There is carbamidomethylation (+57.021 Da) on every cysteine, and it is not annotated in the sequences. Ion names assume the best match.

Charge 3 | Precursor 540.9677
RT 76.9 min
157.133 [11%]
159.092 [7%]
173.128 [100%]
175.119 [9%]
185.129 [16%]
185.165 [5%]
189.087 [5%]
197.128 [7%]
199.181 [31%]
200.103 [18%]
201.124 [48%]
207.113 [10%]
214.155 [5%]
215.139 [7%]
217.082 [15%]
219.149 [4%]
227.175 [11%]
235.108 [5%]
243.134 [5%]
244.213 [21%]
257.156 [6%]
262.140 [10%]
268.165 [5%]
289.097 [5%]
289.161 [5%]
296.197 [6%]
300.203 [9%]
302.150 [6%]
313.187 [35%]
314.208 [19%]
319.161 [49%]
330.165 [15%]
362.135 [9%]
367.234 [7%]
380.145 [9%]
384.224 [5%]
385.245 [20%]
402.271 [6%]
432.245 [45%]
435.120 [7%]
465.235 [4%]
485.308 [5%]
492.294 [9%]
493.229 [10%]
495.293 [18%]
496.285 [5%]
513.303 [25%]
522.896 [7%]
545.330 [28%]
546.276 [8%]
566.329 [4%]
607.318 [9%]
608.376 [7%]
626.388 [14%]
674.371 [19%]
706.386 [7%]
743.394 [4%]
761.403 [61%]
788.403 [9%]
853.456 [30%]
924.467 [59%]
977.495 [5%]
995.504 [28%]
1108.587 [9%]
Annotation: 262.140 y2 +DK | 319.161 y3 +G | 432.245 y4 +I | 545.330 y5 +I | 674.371 y6 +E | 761.403 y7 +S | 924.467 y8 +Y | 995.504 y9 +A | 1108.587 y10 +I | 201.124 b2 +TV | 314.208 b3 +I | 385.245 b4 +A | 513.303 b5 +Q | 626.388 b6 +I | 743.394 y7-H2O | 977.495 y9-H2O | 296.197 b3-H2O | 367.234 b4-H2O | 495.293 b5-H2O | 608.376 b6-H2O | 173.128 a2 | 485.308 a5 | 157.133 int. IA-CO | 185.129 int. IA | 189.087 int. SE-CO | 199.181 int. II-CO | 200.103 int. AQ | 207.113 int. AY-CO | 215.139 int. EI-CO | 217.082 int. SE | 227.175 int. II | 235.108 int. AY | 243.134 int. EI | 313.187 int. IAQ | 330.165 int. SEI | 362.135 int. YSE-H2O | 380.145 int. YSE | 384.224 int. AQIA | 493.229 int. YSEI
Leading candidate: TVIAQIAYSEIIGDK [99%]
Modifications: none; Molecular formula: C73H121N17O24; Explained intensity: 80%; Bond coverage: 12 of 14; Taxon: Entamoeba histolytica; Observed mass: 1619.881 Da

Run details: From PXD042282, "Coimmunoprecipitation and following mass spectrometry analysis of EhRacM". Origin (species): Entamoeba histolytica HM-1:IMSS. Conditions of this sample: strain: HM-1:IMSS; material: trophozoites; genotype: empty vector (pEhEx-HA mock); treatment: DSP crosslinking; medium: BIS medium; extract: anti-HA co-immunoprecipitation eluate. Proteolytic enzyme: trypsin. The data come from Orbitrap Fusion Lumos.